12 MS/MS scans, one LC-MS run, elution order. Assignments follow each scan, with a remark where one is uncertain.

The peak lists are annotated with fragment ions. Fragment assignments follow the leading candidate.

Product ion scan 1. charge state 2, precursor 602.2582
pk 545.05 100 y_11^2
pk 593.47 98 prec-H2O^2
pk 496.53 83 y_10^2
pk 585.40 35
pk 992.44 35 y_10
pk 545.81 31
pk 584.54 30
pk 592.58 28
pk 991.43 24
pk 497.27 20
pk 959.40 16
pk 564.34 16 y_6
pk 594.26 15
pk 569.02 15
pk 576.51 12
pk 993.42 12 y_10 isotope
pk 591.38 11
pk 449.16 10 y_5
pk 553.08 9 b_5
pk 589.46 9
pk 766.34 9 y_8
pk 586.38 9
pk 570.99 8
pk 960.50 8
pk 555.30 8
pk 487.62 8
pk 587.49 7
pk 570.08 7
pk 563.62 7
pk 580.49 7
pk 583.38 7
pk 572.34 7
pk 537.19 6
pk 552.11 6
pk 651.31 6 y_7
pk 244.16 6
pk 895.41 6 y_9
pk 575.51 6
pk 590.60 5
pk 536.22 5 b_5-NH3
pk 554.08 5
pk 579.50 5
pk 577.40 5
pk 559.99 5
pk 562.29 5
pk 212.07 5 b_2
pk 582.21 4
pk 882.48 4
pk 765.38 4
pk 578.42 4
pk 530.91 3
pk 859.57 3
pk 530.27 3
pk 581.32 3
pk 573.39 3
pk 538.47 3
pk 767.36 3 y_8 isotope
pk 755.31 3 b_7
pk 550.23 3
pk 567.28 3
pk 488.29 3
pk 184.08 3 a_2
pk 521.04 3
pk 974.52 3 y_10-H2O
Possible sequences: {"NPPEN(deam)SDSGTGK": 0.98}
Theoretical neutral mass: 1202.5051 Da
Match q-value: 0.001
From protein: Eukaryotic translation initiation factor 5 (EIF5, P55010)
Order taken from the database: S8-K12

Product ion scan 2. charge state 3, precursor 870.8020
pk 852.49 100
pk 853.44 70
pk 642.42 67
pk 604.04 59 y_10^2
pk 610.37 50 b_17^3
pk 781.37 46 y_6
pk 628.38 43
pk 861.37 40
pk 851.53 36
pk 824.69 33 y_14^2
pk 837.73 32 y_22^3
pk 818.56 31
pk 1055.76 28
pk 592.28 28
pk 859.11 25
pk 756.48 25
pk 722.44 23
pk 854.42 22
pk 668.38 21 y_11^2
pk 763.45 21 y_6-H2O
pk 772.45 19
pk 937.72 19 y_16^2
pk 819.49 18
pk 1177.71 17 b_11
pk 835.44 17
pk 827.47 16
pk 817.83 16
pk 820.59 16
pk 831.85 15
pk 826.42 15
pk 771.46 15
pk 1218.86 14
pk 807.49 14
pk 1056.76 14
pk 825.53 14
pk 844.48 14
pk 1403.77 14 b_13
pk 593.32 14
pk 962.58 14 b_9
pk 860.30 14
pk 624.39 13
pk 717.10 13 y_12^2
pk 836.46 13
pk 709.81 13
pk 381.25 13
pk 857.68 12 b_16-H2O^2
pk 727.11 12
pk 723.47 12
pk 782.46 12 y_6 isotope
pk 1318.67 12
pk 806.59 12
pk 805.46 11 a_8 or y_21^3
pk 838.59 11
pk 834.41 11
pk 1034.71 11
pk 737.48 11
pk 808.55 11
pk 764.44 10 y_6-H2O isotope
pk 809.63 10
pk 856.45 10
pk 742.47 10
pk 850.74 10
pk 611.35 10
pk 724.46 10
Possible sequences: {"VPASQPRPESKPESQIPPQRPQR isolated at M+1": 0.65, "VPASQPRPESKPESQIPPQRPQ(deam)R": 0.05, "VPASQPRPESKPESQIPPQ(deam)RPQR": 0.05}

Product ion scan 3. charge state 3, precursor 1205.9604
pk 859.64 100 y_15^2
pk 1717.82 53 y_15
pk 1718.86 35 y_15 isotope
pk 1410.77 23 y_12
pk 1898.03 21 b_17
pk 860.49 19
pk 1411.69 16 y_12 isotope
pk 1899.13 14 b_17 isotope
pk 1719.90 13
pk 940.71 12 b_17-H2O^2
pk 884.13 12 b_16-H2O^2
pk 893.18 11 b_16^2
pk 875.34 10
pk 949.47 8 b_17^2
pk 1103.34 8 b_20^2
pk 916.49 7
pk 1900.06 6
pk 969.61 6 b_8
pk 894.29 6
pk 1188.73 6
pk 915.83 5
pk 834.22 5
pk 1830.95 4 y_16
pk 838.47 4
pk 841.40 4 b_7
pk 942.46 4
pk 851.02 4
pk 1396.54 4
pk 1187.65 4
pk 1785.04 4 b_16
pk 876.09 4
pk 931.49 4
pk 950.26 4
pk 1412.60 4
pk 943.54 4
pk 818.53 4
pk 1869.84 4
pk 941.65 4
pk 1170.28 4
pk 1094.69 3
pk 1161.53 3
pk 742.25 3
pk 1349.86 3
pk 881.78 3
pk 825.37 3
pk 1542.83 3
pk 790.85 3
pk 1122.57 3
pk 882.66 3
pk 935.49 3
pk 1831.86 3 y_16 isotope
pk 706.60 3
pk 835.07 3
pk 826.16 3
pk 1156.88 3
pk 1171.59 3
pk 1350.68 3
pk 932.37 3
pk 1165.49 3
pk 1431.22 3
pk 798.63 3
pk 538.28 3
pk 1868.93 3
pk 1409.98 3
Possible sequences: {"MPIEIEQKPAQFATTVLPPIPANSFQLESDFR isolated at M+1": 0.85}
Theoretical neutral mass: 3613.8491 Da
From protein: RNA polymerase II-associated protein 3 (RPAP3, Q9H6T3)
Order taken from the database: M1-Q7, P9-V16, P18-I20, P21-R32

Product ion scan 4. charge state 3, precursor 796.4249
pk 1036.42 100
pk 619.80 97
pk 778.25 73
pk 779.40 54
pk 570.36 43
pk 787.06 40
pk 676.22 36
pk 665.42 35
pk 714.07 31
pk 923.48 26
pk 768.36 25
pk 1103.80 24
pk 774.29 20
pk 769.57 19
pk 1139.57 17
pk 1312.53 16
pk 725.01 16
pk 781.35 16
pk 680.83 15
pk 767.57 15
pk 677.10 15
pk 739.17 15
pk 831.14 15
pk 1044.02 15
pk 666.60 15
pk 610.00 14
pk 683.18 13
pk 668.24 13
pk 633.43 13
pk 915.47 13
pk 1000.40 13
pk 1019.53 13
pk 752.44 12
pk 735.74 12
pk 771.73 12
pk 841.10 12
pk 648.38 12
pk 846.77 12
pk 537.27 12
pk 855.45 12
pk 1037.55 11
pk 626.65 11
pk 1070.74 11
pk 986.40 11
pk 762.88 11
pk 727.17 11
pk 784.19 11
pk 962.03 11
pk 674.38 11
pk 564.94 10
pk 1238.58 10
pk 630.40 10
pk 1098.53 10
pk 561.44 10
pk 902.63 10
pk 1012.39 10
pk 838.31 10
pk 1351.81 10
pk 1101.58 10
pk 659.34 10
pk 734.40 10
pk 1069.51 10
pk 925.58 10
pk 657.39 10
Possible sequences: unidentified

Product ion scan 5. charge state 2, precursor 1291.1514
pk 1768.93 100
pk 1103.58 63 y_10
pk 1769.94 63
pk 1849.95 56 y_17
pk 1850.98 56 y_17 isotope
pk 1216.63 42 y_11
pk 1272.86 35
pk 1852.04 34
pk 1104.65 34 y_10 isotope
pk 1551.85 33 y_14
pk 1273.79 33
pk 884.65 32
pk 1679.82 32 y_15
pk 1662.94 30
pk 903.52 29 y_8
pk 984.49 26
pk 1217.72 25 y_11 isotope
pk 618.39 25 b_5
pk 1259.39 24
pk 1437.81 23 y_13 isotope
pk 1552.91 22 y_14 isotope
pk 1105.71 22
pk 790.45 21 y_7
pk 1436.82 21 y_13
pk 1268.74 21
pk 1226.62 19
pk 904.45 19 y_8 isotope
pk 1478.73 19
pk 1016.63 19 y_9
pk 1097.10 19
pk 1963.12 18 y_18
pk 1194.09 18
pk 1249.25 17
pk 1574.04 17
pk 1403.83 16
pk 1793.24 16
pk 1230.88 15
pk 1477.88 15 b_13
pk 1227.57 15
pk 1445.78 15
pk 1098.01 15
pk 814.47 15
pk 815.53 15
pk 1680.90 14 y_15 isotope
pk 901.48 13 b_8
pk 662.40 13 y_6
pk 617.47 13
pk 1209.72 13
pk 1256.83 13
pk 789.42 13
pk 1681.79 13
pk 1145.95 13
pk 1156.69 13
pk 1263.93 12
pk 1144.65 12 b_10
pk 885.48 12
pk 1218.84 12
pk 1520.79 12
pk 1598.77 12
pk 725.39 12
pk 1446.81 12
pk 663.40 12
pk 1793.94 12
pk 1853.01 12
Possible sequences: {"NDFQLIGIQDGYLSLLQDSGEVR isolated at M+1": 0.85}
Theoretical neutral mass: 2579.2867 Da
From protein: Eukaryotic translation initiation factor 5A-1 (EIF5A, P63241)
Order taken from the database: N1-L5, G7-I8, G11-Y12, D18-R23

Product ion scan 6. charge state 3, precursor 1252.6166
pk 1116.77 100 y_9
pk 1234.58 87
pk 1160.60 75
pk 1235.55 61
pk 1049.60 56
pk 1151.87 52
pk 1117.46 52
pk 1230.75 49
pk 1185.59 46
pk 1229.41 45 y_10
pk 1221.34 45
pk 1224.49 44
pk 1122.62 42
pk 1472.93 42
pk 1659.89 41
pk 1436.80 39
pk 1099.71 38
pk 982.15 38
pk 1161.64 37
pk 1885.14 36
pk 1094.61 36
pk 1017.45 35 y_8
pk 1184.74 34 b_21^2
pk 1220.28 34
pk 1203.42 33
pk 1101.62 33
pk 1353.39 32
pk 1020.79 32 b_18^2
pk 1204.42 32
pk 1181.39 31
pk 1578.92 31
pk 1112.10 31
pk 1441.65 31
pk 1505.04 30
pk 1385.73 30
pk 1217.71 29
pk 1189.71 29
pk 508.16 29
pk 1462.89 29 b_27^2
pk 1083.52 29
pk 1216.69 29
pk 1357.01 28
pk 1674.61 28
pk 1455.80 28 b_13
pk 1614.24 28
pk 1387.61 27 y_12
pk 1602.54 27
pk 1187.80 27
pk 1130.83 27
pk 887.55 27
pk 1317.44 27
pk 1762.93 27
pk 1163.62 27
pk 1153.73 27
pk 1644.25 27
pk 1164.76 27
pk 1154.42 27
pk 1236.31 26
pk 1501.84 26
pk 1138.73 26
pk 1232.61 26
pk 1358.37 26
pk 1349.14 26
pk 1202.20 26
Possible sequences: {"EVAETSMHNLLETDIEQVSQLSALVDAQLDYHR isolated at M+1": 0.65, "EVAETSMHNLLETDIEQ(deam)VSQLSALVDAQLDYHR": 0.05, "EVAETSMHNLLETDIEQVSQ(deam)LSALVDAQLDYHR": 0.05}

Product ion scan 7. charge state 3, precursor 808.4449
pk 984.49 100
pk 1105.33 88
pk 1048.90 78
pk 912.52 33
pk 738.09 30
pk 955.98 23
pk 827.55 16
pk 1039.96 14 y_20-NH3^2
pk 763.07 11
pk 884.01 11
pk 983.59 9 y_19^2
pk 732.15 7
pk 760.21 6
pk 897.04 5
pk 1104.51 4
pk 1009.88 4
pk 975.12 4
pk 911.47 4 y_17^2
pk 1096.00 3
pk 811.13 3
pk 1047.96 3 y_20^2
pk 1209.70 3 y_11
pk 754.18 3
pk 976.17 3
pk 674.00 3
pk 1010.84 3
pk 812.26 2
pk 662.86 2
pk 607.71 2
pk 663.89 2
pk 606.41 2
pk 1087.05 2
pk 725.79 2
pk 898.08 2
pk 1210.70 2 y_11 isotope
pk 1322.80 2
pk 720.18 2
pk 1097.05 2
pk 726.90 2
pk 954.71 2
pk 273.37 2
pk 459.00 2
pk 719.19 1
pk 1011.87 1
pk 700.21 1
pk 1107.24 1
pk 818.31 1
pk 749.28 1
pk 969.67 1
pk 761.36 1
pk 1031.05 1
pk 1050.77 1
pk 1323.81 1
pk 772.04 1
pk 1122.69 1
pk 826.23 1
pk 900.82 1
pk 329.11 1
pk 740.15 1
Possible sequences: {"TLLEGSGLESIISIIHSSLAEPR isolated at M+1": 0.85}
Theoretical neutral mass: 2421.3115 Da
From protein: Fatty acid synthase (FASN, P49327)
Order taken from the database: T1-L3, G5-S6, G7-I12, S13-R23

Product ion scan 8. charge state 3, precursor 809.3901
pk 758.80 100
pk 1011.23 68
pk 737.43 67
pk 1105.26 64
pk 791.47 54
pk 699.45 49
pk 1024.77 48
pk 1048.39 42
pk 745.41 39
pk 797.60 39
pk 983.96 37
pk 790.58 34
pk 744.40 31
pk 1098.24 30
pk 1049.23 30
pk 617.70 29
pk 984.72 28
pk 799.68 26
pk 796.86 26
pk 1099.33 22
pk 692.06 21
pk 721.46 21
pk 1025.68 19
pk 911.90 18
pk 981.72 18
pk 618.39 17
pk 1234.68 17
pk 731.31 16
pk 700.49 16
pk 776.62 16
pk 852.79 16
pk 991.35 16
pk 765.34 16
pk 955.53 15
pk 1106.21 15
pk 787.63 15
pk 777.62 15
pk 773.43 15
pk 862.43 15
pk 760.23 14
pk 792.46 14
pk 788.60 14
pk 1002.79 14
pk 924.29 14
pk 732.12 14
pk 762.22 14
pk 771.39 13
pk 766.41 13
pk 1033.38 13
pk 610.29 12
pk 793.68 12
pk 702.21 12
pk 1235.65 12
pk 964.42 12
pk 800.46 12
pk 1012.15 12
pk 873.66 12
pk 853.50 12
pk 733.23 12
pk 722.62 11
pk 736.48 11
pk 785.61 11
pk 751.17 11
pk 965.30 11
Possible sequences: unidentified

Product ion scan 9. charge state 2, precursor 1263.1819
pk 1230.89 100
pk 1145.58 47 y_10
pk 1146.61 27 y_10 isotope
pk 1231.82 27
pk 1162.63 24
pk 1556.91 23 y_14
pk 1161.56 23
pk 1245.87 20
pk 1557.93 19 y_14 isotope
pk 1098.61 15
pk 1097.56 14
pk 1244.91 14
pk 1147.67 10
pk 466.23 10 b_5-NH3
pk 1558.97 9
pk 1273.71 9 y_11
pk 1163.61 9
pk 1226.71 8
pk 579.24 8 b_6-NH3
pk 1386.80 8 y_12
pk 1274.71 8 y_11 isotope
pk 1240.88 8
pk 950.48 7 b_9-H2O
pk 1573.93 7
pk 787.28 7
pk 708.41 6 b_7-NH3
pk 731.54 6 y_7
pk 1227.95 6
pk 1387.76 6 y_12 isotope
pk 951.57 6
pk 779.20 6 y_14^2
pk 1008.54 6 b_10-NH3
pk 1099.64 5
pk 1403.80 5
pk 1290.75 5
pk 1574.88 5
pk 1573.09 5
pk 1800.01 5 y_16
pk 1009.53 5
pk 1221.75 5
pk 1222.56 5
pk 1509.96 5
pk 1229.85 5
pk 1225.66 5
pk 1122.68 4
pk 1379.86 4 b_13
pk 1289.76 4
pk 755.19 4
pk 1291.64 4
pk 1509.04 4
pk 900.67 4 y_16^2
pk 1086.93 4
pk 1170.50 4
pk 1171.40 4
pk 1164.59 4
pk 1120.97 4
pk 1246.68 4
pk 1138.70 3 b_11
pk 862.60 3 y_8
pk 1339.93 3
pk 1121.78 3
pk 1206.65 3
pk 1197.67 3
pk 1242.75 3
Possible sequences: {"QGALLLEQDGIIKPWMGGEISLR isolated at M+1": 0.90}
Theoretical neutral mass: 2523.3519 Da
From protein: Bifunctional ligase/repressor BirA (birA, P06709)
Order taken from the database: Q1-E7, Q8-D9, G10-I11, P14-W15, G17-R23

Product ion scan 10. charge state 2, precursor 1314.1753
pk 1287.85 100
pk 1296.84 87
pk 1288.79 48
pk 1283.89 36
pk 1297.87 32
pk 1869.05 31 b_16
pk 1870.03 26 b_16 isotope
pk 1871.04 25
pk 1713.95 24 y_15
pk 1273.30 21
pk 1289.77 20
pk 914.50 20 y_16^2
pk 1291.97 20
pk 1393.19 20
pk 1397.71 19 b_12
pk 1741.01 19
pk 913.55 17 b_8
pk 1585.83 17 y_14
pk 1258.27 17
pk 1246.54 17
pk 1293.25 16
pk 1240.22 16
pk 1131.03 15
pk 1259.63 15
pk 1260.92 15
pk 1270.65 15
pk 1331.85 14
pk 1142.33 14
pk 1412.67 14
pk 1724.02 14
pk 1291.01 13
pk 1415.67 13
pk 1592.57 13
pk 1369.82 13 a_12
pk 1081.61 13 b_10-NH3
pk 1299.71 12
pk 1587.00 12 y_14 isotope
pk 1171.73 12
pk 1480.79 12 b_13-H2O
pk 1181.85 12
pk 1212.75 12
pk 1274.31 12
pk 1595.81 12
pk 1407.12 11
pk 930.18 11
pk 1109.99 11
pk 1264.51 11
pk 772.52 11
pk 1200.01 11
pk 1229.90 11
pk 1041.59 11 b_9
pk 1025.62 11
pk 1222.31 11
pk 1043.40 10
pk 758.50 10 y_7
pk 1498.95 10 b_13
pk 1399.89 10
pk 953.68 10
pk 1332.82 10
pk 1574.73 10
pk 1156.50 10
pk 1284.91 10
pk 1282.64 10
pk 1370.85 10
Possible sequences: {"RVEESVVNQGWITLQEAGINLDR isolated at M+1": 0.70, "RVEESVVNQGWITLQ(deam)EAGINLDR": 0.15}
Either deamidation, or the instrument picked a heavier isotope.
From protein: Bifunctional ligase/repressor BirA (birA, P06709)

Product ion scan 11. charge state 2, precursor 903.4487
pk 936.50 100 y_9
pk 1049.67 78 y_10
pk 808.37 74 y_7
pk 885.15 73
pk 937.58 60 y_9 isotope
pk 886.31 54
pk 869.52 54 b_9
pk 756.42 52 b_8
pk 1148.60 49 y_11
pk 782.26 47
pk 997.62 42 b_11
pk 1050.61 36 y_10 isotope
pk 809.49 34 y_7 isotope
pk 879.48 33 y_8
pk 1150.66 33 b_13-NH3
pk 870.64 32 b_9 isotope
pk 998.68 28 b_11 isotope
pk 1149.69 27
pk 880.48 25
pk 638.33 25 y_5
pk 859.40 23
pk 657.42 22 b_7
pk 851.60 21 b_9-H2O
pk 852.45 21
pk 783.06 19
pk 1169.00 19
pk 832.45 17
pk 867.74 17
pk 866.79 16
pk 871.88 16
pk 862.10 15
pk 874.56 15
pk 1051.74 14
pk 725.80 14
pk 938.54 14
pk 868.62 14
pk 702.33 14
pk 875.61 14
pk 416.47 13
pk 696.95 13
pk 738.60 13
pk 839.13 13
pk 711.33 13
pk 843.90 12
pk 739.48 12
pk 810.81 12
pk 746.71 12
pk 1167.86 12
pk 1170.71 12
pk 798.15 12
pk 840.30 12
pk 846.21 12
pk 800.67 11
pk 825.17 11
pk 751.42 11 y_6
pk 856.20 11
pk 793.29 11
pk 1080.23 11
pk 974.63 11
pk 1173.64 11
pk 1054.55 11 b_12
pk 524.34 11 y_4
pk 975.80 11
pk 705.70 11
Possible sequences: {"TGDAAQIVIGAGINM(ox)AMR isolated at M+1": 0.90}
Theoretical neutral mass: 1803.8971 Da
From protein: Bifunctional ligase/repressor BirA (birA, P06709)
Order taken from the database: T1-I7, M15-R18

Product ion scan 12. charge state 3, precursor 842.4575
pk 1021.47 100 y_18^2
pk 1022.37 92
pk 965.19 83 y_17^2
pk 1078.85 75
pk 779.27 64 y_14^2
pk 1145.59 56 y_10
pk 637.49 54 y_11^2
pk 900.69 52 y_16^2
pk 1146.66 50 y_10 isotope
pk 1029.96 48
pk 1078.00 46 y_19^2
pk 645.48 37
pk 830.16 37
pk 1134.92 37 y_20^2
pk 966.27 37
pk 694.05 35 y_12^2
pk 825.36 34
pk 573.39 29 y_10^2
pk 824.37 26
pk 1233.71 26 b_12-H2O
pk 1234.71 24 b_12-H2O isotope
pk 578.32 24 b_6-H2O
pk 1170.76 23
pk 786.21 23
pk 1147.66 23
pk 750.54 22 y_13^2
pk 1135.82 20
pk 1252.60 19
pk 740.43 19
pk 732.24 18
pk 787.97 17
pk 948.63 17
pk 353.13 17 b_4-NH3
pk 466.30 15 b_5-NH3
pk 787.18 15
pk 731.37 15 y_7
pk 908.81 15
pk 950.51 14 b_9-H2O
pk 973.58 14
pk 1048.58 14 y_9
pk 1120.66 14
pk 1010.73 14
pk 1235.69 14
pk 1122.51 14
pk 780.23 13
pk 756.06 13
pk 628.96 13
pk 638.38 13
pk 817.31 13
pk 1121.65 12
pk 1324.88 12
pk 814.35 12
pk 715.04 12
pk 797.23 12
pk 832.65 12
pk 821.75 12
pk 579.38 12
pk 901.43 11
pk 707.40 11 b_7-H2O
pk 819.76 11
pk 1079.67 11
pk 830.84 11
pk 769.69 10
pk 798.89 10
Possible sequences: {"QGALLLEQDGIIKPWMGGEISLR isolated at M+1": 0.80, "QGALLLEQ(deam)DGIIKPWMGGEISLR": 0.05}
Either deamidation, or the instrument picked a heavier isotope.
From protein: Bifunctional ligase/repressor BirA (birA, P06709)

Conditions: Organism of origin: Homo sapiens. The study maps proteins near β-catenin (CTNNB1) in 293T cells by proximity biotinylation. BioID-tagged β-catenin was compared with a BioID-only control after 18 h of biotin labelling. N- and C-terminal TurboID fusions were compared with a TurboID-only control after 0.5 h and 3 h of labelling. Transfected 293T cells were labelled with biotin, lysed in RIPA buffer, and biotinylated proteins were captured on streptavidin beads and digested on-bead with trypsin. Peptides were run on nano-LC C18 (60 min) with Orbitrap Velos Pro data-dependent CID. The sample: strain: HEK293T; material: cells, streptavidin pull-down of biotinylated proteins; treatment: biotin; dose: 50 µM biotin; time: 18 h biotin labelling; medium: DMEM with 10% fetal bovine serum. Peptides were produced with trypsin as the protease. Precursors were fragmented using CID; instrument: LTQ Orbitrap Velos. The fragment scans are low resolution (about ±0.5 m/z).